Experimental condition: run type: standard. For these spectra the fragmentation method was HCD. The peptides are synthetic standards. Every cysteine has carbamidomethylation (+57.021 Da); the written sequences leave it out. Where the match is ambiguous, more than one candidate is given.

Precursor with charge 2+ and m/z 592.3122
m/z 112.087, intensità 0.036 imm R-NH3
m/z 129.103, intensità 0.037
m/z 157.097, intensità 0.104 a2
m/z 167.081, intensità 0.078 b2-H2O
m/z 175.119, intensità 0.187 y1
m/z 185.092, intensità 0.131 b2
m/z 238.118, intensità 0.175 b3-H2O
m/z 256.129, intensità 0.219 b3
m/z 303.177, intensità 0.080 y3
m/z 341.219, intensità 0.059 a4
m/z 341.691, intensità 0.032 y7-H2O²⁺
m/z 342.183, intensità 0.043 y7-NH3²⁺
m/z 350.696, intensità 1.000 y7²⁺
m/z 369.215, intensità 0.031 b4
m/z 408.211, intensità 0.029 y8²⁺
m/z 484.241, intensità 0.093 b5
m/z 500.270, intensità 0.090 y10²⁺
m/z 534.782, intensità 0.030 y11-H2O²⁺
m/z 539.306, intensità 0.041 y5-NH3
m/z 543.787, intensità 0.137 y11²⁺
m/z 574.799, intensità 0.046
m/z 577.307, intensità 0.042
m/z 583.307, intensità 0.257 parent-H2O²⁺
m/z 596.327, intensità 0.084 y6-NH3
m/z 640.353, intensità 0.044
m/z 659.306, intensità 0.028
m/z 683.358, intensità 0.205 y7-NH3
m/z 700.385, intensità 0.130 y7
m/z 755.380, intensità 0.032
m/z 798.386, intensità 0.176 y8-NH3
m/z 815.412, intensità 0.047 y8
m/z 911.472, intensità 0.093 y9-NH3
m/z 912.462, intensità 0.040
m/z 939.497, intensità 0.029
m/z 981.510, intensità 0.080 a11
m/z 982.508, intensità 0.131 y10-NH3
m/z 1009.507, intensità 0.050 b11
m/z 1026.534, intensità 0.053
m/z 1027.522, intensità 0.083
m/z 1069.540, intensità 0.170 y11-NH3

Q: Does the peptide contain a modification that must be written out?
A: No.

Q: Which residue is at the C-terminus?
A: Arginine, written R.

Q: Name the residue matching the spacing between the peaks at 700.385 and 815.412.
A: That is a gap of 115.027, so it matches aspartate (D) (residue mass 115.027).

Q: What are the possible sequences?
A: PSALDSGPRGAR [almost certain]

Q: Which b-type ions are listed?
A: b2, b3, b4, b5 and b11.

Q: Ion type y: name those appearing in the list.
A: y1, y3, y7, y8, y10 and y11.